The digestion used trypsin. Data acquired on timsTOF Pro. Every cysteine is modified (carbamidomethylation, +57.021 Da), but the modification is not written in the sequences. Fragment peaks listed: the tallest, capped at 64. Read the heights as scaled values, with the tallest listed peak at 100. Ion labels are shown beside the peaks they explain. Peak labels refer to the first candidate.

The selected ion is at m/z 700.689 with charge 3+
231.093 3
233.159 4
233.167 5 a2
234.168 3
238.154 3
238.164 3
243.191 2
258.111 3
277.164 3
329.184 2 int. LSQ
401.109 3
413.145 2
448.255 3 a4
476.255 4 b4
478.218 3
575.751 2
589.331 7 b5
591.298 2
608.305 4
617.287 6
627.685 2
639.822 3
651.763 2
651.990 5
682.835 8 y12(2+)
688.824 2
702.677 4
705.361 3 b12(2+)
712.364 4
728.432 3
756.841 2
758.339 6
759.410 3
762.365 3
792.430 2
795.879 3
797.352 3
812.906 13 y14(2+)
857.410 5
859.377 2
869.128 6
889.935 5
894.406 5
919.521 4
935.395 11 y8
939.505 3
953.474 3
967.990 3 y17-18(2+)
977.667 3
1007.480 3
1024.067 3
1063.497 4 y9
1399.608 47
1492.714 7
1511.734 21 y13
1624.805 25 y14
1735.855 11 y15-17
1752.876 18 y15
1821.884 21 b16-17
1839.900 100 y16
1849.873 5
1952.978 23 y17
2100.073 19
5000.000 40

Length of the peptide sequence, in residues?
18 residues in total.

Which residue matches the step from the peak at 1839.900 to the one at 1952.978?
Delta = 113.078; match: leucine or isoleucine (L/I) (residue mass 113.084).

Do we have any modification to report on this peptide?
No reportable modification.

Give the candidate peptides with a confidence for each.
FLSQLFSTLKDENLSDDK
Estimated probability: 99%
Could also be: none

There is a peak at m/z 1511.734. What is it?
The peak at m/z 1511.734 is y13: the last 13 residues (FSTLKDENLSDDK), charge 1+.

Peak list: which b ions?
b4, b5 and b12.

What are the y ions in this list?
y8, y9, y12, y13, y14, y15, y16 and y17.

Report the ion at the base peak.
The ion y16 gives the peak at m/z 1839.900; it corresponds to the last 16 residues (SQLFSTLKDENLSDDK), charge 1+.